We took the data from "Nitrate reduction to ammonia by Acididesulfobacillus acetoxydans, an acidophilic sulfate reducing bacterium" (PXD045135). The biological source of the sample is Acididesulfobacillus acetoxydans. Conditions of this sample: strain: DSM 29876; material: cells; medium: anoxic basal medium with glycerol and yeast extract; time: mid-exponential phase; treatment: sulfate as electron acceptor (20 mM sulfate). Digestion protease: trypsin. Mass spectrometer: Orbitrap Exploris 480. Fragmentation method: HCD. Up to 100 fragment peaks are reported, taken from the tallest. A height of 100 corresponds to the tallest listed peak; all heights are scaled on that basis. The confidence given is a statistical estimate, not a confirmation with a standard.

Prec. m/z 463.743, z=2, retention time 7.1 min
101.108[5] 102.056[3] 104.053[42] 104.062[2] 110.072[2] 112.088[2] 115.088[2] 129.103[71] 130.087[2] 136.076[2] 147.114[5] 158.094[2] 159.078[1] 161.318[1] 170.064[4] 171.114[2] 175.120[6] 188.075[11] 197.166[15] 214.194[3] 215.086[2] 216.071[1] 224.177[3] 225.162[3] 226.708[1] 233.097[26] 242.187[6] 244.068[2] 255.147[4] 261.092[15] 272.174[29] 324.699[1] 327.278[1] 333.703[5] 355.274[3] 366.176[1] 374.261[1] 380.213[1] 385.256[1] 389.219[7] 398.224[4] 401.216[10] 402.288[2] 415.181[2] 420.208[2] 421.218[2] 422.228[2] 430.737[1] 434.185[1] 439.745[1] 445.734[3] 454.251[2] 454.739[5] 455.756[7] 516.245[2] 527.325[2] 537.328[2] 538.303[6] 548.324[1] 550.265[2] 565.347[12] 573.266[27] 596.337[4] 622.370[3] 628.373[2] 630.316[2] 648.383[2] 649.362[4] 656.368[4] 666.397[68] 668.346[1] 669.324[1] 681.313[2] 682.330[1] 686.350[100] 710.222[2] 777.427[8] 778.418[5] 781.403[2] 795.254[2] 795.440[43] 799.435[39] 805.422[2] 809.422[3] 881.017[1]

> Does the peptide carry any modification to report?
No modifications to list.

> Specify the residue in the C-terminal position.
Lysine [K].

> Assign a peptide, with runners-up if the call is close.
METYRVK
Confidence: 99%
Not ruled out: n/a

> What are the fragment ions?
101.108  imm. K
102.056  imm. E
104.053  imm. M
112.088  imm. R-NH3
129.103  y1-H2O
130.087  y1-NH3
136.076  imm. Y
147.114  y1
233.097  a2
261.092  b2
324.699  y5-H2O^2
333.703  y5^2
385.256  y3-NH3
389.219  y6-H2O^2
398.224  y6^2
402.288  y3
454.739  precursor-H2O^2
548.324  y4-NH3
550.265  ETYR internal
565.347  y4
648.383  y5-H2O
666.397  y5
681.313  b5
777.427  y6-H2O
778.418  y6-NH3
795.440  y6
Further peaks fit a co-eluting peptide: KILGDEPR, 2+, precursor 464.27. Ions: y1 175.120, b2 242.187, y2 272.174, b3 355.274, y3 401.216, y4 516.245, b5 527.325, y5 573.266, b6 656.368, y6 686.350, y7 799.435